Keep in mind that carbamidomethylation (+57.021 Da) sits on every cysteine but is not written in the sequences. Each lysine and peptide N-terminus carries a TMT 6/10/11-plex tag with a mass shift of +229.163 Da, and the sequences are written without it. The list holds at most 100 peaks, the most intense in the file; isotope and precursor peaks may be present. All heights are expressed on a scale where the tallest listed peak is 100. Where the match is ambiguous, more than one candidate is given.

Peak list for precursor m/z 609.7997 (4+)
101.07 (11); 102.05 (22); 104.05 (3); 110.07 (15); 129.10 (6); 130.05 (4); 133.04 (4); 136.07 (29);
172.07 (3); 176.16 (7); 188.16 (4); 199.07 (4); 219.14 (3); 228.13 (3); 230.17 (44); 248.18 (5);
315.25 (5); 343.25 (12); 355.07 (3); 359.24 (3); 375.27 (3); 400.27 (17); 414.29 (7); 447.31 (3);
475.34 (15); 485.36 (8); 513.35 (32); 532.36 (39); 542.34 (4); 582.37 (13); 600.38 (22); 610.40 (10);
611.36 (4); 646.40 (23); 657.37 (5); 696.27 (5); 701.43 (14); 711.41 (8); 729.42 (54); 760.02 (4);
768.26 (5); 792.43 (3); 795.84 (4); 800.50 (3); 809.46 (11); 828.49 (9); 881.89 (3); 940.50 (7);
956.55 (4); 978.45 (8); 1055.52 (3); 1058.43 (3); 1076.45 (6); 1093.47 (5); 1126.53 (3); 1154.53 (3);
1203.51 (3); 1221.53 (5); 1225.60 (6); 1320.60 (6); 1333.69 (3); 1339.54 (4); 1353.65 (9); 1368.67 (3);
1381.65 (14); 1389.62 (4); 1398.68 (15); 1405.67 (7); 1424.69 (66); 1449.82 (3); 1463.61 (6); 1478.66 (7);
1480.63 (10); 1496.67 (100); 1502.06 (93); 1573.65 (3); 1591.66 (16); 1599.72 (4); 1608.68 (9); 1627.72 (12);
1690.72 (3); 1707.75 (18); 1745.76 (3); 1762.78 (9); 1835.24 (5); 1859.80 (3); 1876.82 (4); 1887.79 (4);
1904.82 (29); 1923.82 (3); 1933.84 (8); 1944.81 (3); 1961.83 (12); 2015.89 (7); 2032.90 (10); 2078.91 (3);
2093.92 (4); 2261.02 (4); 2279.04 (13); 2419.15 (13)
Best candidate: LGLSEVQCVQDMYNGVK, carrying a calcium ion in place of two protons (+37.947 Da) at an undetermined site (0.90)
Observed mass: 2435.170 Da
Assignments:
b11	1496.67
b5	729.42
cleaved tag	230.17
y3	532.36
b3	513.35
b14	1904.82
imm. Y	136.07
y4	646.40
b4	600.38
imm. E	102.05
y12	1707.75
b2	400.27
y11-NH3	1591.66
y2	475.34
a5	701.43
b4-H2O	582.37
b1	343.25
b12	1627.72
b15	1961.83
y5	809.46
imm. Q	101.07
y10	1480.63
y11	1608.68
b6	828.49
a15	1933.84
a3	485.36
b5-H2O	711.41
y6	940.50
b11-H2O	1478.66
y7-NH3	1076.45
y9	1320.60
y10-NH3	1463.61
y7	1093.47
y8	1221.53
a1	315.25
y11-H2O 2+	795.84
a12	1599.72
a14	1876.82
b14-NH3	1887.79
y16	2093.92
imm. C(cam)	133.04
b7	956.55
y14	1923.82
y8-H2O	1203.51
VQ internal	228.13
b15-NH3	1944.81
y12-NH3	1690.72
NG internal	172.07
a6	800.50
y1-NH3	359.24
imm. M	104.05
y5-NH3	792.43

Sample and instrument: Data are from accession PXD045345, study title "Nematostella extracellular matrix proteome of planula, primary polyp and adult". The biological source of the sample is Nematostella vectensis. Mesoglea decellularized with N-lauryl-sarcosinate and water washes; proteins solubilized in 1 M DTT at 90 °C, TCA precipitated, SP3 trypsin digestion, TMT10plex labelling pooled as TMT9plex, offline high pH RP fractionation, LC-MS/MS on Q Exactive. The proteins underwent trypsin digestion. Spectra were acquired on Q Exactive.